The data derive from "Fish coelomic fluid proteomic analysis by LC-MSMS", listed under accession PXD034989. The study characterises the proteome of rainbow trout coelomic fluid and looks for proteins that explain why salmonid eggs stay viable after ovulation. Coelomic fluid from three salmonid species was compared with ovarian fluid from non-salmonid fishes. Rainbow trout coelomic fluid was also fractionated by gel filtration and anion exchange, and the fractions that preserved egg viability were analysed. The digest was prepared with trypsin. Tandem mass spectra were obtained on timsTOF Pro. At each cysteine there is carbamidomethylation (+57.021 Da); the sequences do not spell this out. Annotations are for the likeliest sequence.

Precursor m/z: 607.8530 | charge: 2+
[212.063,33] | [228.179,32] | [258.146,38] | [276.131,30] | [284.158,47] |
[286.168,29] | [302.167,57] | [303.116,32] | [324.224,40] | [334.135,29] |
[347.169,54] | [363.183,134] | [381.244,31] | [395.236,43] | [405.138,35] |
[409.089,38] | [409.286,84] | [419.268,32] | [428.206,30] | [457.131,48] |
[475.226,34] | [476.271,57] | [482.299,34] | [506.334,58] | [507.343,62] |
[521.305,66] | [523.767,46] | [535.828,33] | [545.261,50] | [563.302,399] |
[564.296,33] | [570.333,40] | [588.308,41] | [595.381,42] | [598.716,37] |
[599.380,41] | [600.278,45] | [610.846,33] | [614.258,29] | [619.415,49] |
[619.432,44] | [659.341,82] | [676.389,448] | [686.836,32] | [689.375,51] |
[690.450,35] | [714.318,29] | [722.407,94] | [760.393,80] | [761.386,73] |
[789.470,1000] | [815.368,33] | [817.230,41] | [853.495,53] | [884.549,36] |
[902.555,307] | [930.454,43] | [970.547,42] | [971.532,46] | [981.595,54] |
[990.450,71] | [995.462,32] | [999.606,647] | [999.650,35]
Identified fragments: {"y3": 363.183, "y7++": 395.236, "y4": 476.271, "b6-H2O": 521.305, "y10++": 535.828, "y5": 563.302, "y11-H2O++": 570.333, "y6": 676.389, "y7": 789.470, "y8-H2O": 884.549, "y8": 902.555, "y9-H2O": 981.595, "y9": 999.606}
Possible peptides:
* GSAPILLSITDK (high, 99%)
Chemical formula: C54H95N13O18
Theoretical neutral mass: 1213.6918 Da
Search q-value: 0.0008
Source protein: Cadherin-1 (LOC109104773, A0A9R0A3S1)
Residues: 614-625
Neutral mass: 1213.691 Da
Order not fixed by the main ion series: G1-S2, T10-K12